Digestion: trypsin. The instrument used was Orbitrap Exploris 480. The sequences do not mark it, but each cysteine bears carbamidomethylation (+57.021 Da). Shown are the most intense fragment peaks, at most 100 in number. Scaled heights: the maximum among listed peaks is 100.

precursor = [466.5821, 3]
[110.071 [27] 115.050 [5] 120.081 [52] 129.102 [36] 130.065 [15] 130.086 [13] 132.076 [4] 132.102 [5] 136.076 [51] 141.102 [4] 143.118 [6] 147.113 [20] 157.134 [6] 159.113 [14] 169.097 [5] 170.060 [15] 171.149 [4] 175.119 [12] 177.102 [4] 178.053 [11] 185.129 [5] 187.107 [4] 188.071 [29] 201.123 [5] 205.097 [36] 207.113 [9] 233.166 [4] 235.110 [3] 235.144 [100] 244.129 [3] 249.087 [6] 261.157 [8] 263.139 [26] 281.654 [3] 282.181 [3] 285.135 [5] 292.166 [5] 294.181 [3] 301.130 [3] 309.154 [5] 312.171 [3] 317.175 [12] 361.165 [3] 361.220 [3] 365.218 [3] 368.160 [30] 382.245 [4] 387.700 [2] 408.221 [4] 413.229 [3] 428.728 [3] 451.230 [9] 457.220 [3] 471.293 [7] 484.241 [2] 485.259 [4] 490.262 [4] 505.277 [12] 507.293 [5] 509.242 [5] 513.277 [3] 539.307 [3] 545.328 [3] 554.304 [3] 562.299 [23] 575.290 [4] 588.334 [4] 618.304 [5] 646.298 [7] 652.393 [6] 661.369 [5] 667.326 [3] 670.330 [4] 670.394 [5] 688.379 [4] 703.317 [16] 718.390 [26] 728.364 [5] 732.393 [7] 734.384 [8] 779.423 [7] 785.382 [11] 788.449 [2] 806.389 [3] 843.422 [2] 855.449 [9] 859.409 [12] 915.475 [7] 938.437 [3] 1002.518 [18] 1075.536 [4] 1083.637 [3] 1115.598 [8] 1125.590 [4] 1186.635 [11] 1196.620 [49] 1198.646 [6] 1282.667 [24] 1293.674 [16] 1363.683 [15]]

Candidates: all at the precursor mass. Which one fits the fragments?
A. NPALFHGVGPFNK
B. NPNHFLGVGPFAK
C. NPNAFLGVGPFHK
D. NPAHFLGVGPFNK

NPALFHGVGPFNK (A). Matches (b and y ions) = 12 for A, 3 for B, 2 for C and 10 for D.

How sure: 0.99
Peaks accounted for:
  110.071 immonium H
  120.081 immonium F
  129.102 y1-H2O
  130.086 y1-NH3
  147.113 y1
  244.129 y2-NH3
  261.157 y2
  281.654 y5(2+)
  282.181 internal-PAL
  408.221 y3
  505.277 y4
  562.299 y5
  661.369 y6
  718.390 y7
  855.449 y8
  1002.518 y9
  1115.598 y10
  1186.635 y11